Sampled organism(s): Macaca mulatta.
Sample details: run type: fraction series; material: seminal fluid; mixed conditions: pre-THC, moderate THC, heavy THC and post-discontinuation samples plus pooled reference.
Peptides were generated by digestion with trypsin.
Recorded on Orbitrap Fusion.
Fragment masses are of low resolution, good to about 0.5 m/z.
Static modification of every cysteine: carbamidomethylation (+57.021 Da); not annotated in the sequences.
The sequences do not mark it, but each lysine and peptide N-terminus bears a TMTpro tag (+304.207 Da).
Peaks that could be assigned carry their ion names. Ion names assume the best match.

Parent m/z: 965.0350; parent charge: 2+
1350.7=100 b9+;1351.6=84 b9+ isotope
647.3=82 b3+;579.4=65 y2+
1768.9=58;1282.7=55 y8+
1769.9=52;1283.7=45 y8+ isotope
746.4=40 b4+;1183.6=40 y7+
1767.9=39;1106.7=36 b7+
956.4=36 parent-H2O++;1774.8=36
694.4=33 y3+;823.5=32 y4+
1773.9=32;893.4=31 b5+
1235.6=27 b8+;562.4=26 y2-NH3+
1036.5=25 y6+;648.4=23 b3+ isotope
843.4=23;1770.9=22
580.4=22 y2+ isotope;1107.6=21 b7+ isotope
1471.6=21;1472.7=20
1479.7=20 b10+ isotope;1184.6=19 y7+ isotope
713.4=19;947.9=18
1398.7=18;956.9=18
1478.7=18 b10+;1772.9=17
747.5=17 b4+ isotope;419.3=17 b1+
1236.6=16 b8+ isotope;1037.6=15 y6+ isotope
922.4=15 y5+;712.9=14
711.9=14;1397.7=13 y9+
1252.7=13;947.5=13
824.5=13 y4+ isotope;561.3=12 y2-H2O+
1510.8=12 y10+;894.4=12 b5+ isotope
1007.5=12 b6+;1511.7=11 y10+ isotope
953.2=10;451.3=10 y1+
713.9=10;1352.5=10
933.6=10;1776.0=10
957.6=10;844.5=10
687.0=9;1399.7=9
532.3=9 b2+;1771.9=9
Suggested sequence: NIDVFNVEDQK (0.99)
Modified residues: only the fixed ones | Elemental formula: C73[13C]14H139N17[15N]4O27 | Calculated monoisotopic mass: 1928.0500 Da | Precursor mass error: +2.8 ppm | Matched intensity: 66% | Bond coverage: 10 of 10 | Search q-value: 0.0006